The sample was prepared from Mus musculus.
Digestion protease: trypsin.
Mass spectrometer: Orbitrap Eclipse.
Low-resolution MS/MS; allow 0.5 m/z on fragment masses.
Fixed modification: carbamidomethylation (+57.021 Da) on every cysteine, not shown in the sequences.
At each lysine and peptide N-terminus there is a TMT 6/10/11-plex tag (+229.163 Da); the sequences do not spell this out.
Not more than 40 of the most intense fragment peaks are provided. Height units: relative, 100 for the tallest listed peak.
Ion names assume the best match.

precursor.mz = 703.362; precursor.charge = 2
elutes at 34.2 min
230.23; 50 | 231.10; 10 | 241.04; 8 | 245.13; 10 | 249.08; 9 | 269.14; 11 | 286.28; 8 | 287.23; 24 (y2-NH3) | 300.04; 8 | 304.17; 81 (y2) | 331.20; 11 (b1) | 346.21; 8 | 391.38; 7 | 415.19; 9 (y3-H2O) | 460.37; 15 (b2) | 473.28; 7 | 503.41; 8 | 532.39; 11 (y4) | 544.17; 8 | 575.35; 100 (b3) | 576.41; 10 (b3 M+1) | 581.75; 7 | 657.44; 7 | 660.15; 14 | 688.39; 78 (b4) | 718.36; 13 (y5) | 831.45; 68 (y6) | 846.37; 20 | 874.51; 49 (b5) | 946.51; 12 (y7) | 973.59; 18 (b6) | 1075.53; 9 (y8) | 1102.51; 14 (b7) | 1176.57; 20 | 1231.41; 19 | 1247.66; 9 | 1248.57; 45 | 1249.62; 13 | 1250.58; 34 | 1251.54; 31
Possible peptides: {"TEDLWVEER": "99%"}
Formula: C59[13C]4H97N14[15N]O21
Intensity explained: 58%
Backbone bonds with an ion: 7 of 8
From protein: Ectonucleotide pyrophosphatase/phosphodiesterase family member 3 (Enpp3, Q6DYE8)
Location: 822-830
Taxon: Mus musculus
Order taken from the database: E8-R9